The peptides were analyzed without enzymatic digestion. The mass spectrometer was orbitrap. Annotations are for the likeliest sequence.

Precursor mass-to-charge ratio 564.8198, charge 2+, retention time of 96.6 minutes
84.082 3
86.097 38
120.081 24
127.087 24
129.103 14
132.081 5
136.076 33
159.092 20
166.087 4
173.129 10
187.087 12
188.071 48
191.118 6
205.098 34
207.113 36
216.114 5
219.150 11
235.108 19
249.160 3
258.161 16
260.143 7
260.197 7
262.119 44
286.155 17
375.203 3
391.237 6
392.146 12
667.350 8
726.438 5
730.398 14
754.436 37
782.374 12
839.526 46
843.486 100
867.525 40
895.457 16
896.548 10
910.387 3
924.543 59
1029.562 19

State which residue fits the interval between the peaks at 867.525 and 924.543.
Peak-to-peak difference 57.018; matches glycine (G), residue mass 57.021.

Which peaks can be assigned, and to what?
205.10 (y1); 262.12 (y2); 375.20 (y3); 730.40 (y6); 843.49 (y7); 1029.56 (y8); 286.16 (b2); 754.44 (b6); 867.53 (b7); 924.54 (b8); 187.09 (y1-H2O); 258.16 (a2); 726.44 (a6); 839.53 (a7); 896.55 (a8); 86.10 (immonium L/I); 159.09 (immonium W)

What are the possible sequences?
* VWLRAQLGW (near certain, 99%)